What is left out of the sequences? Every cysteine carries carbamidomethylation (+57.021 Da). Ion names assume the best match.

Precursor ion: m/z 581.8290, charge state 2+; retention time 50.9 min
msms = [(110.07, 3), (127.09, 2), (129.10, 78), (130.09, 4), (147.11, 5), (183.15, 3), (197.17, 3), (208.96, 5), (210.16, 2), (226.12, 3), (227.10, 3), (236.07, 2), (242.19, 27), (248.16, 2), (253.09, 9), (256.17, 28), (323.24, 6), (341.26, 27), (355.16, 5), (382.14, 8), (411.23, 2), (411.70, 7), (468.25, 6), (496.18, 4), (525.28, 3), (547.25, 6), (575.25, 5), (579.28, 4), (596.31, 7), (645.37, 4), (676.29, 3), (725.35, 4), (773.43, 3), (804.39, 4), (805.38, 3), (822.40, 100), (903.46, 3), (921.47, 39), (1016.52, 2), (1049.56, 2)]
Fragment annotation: y1 +K = 147.11, y2 +T = 248.16, y3 +Y = 411.23, y4 +G = 468.25, y5 +Q = 596.31, y6 +E = 725.35, y7 +P = 822.40, y7++ = 411.70, y8 +V = 921.47, y9 +K = 1049.56, y9++ = 525.28, b2 +IK = 242.19, b3 +V = 341.26, y1-H2O = 129.10, y1-NH3 = 130.09, y5-NH3 = 579.28, y7-H2O = 804.39, y8-H2O = 903.46, b3-H2O = 323.24, internal-PE = 227.10, internal-PEQ = 355.16, internal-PEQGY = 575.25, internal-PEQGYT = 676.29
Proposed peptide: IKVPEQGYTK (0.99)
Matched intensity: 79%
Protein: Small proline-rich protein 3 (SPRR3, Q9UBC9)
Protein positions: 131-140
Protein's organism: Homo sapiens

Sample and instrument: Sample: Homo sapiens. Recorded for this sample: material: stimulated saliva; extract: LysC and trypsin digest; method: nano-LC C18 reversed phase, Q Exactive HF, top12 DDA HCD. Peptides were fragmented with HCD.